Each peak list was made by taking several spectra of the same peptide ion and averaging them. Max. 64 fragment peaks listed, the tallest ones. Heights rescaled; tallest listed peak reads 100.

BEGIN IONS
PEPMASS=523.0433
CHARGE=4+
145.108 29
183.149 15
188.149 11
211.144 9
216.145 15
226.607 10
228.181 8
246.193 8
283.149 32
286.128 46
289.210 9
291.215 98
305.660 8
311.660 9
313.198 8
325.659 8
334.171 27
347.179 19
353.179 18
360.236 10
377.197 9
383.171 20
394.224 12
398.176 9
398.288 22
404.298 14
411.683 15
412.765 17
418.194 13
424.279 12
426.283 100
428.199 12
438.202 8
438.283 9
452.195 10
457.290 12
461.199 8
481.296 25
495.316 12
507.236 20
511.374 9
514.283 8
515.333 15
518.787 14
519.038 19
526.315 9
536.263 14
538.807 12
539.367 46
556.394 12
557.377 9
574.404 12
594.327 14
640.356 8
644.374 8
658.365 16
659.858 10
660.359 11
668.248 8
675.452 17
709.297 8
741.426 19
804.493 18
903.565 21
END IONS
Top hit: [+144.1021]-NVVSNLNQDHFNK[+144.1021]K[+144.1021]
Reliability: near certain
Elemental formula: C83[13C]9H149N26[15N]3O26
Intensity explained: 27%
Bonds covered: 7 of 13
Order taken from the database: N1-V3, S4-N5, N7-Q8, F11-K13
Fragment annotation: 291.215 -> y1 +K[+144.1021] | 412.765 -> y4(2+) +FNK[+144.1021] | 481.296 -> y5(2+) +H | 538.807 -> y6(2+) +D | 659.858 -> y8(2+) +NQ | 457.290 -> b3 +[+144.1021]-NVV | 658.365 -> b5 +SN | 594.327 -> y7-NH3(2+) | 526.315 -> b4-H2O | 640.356 -> b5-H2O | 518.787 -> precursor-NH3(4+) | 145.108 -> tag ion | 519.038 -> precursor-NH3(4+) M+1 | 660.359 -> y8(2+) M+1

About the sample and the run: Material from Plasmodium falciparum was analysed. Acquired with HCD fragmentation.